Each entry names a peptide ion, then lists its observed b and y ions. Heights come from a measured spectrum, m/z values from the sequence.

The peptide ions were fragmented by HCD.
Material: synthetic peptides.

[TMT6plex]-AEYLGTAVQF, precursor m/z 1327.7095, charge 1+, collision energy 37
301.207 27% "b1"
430.250 100% "b2"
593.313 91% "b3"
706.397 39% "b4"
763.419 44% "b5"
864.466 42% "b6"
935.504 27% "b7"
1034.572 10% "b8"

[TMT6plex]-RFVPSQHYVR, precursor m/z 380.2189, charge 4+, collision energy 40
175.119 100% "y1"
193.639 28% "b1^2"
267.173 21% "b2^2"
274.187 26% "y2"
287.658 4% "y4^2"
316.708 22% "b3^2"
365.234 25% "b4^2"
386.271 12% "b1"
408.750 10% "b5^2"
437.251 45% "y3"
472.779 4% "b6^2"
533.340 5% "b2"
574.310 11% "y4"
632.408 6% "b3"
816.493 4% "b5"

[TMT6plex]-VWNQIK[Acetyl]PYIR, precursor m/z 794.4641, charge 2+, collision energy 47
175.119 76% "y1"
288.203 10% "y2"
329.239 100% "b1"
451.266 5% "y3"
515.318 28% "b2"
548.319 43% "y4"
629.361 42% "b3"
630.348 7% "y9^2"
718.425 14% "y5"
757.419 52% "b4"
831.509 7% "y6"
870.503 18% "b5"
959.567 5% "y7"
1040.609 4% "b6"
1073.610 7% "y8"
1259.690 8% "y9"

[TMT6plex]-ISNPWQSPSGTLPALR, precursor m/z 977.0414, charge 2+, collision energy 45
175.119 82% "y1"
288.203 10% "y2"
343.254 91% "b1"
359.240 3% "y3"
430.286 78% "b2"
456.293 43% "y4"
544.329 100% "b3"
569.377 12% "y5"
641.382 19% "b4"
670.425 4% "y6"
727.446 8% "y7"
814.478 4% "y8"
827.461 12% "b5"
911.531 19% "y9"
955.520 9% "b6"
998.563 11% "y10"
1042.552 3% "b7"
1126.621 5% "y11"
1312.701 2% "y12"
1409.754 5% "y13"

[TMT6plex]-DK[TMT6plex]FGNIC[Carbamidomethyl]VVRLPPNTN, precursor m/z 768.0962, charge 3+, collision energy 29
345.197 50% "b1"
510.798 100% "b5^2"
542.257 100% "y5"
567.340 50% "b6^2"
647.355 75% "b7^2"
696.889 50% "b8^2"
746.423 100% "b9^2"
824.474 75% "b10^2"
881.016 50% "b11^2"
979.546 25% "y15^2"
1035.090 50% "b14^2"
1169.609 25% "y10"

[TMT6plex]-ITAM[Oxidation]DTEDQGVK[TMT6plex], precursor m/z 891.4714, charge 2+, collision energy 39
343.254 86% "b1"
376.276 100% "y1"
444.302 49% "b2"
475.344 18% "y2"
515.339 39% "b3"
532.366 49% "y3"
660.424 75% "y4"
662.374 4% "b4"
775.451 22% "y5"
777.401 8% "b5"
904.494 18% "y6"
1005.541 35% "y7"
1007.492 2% "b7"
1120.568 14% "y8"
1122.519 8% "b8"
1307.599 2% "b10"
1439.689 4% "y11"

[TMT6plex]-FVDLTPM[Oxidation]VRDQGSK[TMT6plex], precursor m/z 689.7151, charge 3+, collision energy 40
376.276 22% "y1"
377.239 38% "b1"
460.262 6% "y6^2"
463.308 9% "y2"
476.307 19% "b2"
509.796 11% "y7^2"
520.329 26% "y3"
591.334 100% "b3"
648.388 23% "y4"
704.418 30% "b4"
763.415 20% "y5"
805.466 42% "b5"
1690.900 8% "y13"
1691.862 7% "b13"